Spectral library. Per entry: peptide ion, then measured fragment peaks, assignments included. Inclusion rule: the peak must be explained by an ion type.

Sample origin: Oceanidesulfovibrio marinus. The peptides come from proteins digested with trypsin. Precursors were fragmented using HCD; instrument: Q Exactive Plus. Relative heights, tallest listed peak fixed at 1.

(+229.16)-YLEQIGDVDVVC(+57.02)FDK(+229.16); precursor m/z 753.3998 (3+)
mass=101.071, height=0.05 imm(Q)
mass=120.081, height=0.19 imm(F)
mass=133.043, height=0.14 imm(C(cam))
mass=136.075, height=0.12 imm(Y)
mass=173.055, height=0.06 internal GD
mass=187.107, height=0.17 internal DV-CO
mass=215.102, height=0.27 internal DV
mass=230.170, height=0.39 intact tag
mass=260.106, height=0.14 internal VC(+57.02)
mass=272.123, height=0.08 internal GDV
mass=280.111, height=0.13 internal C(+57.02)F-CO
mass=286.139, height=0.22 internal IGD
mass=308.105, height=0.05 internal C(+57.02)F
mass=314.170, height=0.05 internal VDV
mass=330.128, height=0.09 internal DVD
mass=376.275, height=0.97 y1
mass=387.150, height=0.35 internal GDVD
mass=390.698, height=0.05 y4-H2O^2+
mass=393.233, height=0.08 b1
mass=399.704, height=0.16 y4^2+
mass=423.132, height=0.05 internal C(+57.02)FD
mass=491.302, height=0.68 y2
mass=506.317, height=0.17 b2
mass=635.359, height=0.22 b3
mass=638.367, height=0.64 y3
mass=735.422, height=0.06 a4
mass=763.417, height=0.82 b4
mass=781.375, height=0.05 y4-NH3
mass=798.401, height=1.00 y4
mass=876.502, height=0.43 b5
mass=897.468, height=0.48 y5
mass=933.525, height=0.10 b6
mass=996.536, height=0.06 y6
mass=1048.550, height=0.45 b7
mass=1111.566, height=0.11 y7
mass=1147.626, height=0.07 b8
mass=1262.645, height=0.43 b9
mass=1361.715, height=0.10 b10
mass=1460.769, height=0.05 b11
Match probability: 99%

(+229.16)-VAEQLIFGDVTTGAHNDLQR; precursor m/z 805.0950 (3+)
mass=110.072, height=0.13 imm(H)
mass=120.081, height=0.45 imm(F)
mass=175.119, height=0.18 y1
mass=230.170, height=0.27 intact tag
mass=320.123, height=0.29 internal FGD
mass=329.238, height=0.12 b1
mass=391.698, height=0.25 y6^2+
mass=400.275, height=0.06 b2
mass=416.260, height=0.28 y3
mass=433.207, height=0.06 internal IFGD
mass=455.727, height=0.11 y8^2+
mass=506.251, height=0.18 y9^2+
mass=529.317, height=0.14 b3
mass=531.290, height=0.07 y4
mass=556.775, height=0.21 y10^2+
mass=606.309, height=0.14 y11^2+
mass=645.331, height=0.20 y5
mass=657.376, height=0.60 b4
mass=765.870, height=0.07 y14^2+
mass=766.368, height=0.10 y14^2+ isotope
mass=770.460, height=1.00 b5
mass=782.391, height=0.25 y6
mass=853.425, height=0.11 y7
mass=883.544, height=0.64 b6
mass=910.448, height=0.34 y8
mass=1011.496, height=0.33 y9
mass=1030.611, height=0.11 b7
mass=1112.541, height=0.37 y10
mass=1202.659, height=0.23 b9
mass=1211.613, height=0.09 y11
mass=1301.728, height=0.07 b10
mass=1383.659, height=0.17 y13
mass=1530.723, height=0.14 y14
Match probability: 99%

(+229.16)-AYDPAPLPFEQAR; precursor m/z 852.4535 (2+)
mass=136.075, height=0.02 imm(Y)
mass=158.092, height=0.01 y1-NH3
mass=175.119, height=0.10 y1
mass=229.129, height=0.01 y2-NH3
mass=230.170, height=0.19 intact tag
mass=245.128, height=0.01 internal PF
mass=246.155, height=0.01 y2
mass=273.212, height=0.07 a1
mass=301.207, height=0.18 b1
mass=357.187, height=0.01 y3-NH3
mass=374.172, height=0.02 internal PFE
mass=374.214, height=0.07 y3
mass=436.275, height=0.03 a2
mass=464.270, height=0.09 b2
mass=502.229, height=0.02 internal PFEQ
mass=573.266, height=0.01 internal PFEQA
mass=579.296, height=1.00 b3
mass=676.349, height=0.01 b4
mass=719.394, height=0.02 a5
mass=730.347, height=0.03 y6-NH3
mass=747.383, height=0.13 b5
mass=843.447, height=0.01 prec-H2O^2+
mass=844.437, height=0.01 b6
mass=929.530, height=0.02 a7
mass=957.519, height=0.13 b7
mass=1028.553, height=0.01 y9
mass=1108.581, height=0.01 y10-NH3
mass=1125.604, height=0.62 y10
mass=1240.629, height=0.03 y11
mass=1330.684, height=0.01 b10
mass=1403.693, height=0.03 y12
Match probability: 99%